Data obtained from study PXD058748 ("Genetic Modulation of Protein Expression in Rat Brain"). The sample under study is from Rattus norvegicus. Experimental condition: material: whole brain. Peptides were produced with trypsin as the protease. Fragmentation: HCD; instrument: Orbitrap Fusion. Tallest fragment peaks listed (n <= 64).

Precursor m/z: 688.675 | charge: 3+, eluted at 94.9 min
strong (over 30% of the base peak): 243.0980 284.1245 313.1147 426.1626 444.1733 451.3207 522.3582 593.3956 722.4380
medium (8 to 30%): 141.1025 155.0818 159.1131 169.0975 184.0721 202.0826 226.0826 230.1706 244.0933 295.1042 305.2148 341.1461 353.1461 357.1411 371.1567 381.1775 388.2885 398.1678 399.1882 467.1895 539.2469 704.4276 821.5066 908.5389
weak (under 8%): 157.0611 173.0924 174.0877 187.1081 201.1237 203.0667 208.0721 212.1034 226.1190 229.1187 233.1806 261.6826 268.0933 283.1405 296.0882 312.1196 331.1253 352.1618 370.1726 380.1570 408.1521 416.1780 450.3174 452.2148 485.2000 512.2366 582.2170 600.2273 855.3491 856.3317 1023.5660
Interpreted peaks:
| m/z | ion |
|---|---|
| 141.10 | int. PA-CO |
| 155.08 | int. GP |
| 159.11 | int. SV-CO |
| 169.10 | int. PA |
| 174.09 | int. NS-CO |
| 184.07 | int. NS-H2O |
| 187.11 | int. SV |
| 201.12 | int. SL |
| 202.08 | int. NS |
| 203.07 | int. SD |
| 212.10 | int. GGP |
| 226.08 | int. EN-H2O |
| 226.12 | int. GPA |
| 229.12 | int. VE |
| 243.10 | b2 |
| 244.09 | int. EN |
| 261.68 | y2++ |
| 283.14 | int. GGPA |
| 284.12 | int. PAD |
| 305.21 | cleaved tag |
| 313.11 | int. ENS-H2O |
| 331.13 | int. ENS |
| 341.15 | int. GPAD |
| 357.14 | b3 |
| 371.16 | int. PADS |
| 416.18 | a4 |
| 426.16 | b4-H2O |
| 444.17 | b4 |
| 451.32 | y1 |
| 522.36 | y2 |
| 539.25 | b5-H2O |
| 593.40 | y3 |
| 704.43 | y4-H2O |
| 722.44 | y4 |
| 821.51 | y5 |
| 855.35 | b9-H2O |
| 856.33 | b9-NH3 |
| 908.54 | y6 |
| 1023.57 | y7 |
Plausible peptides:
#1 [Acetyl]-AENSLSDGGPADSVEAAK[TMTpro] | 99%
Modified residues: acetylation on the N-terminus and a TMTpro tag on K18
Elemental formula: C79[13C]7H139N21[15N]2O35
Theoretical neutral mass: 2062.9979 Da
Share of listed intensity explained: 80%
Cleavages seen: 10 of 17
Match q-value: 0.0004
Residues whose order the peaks leave open: A1-E2, L5-A11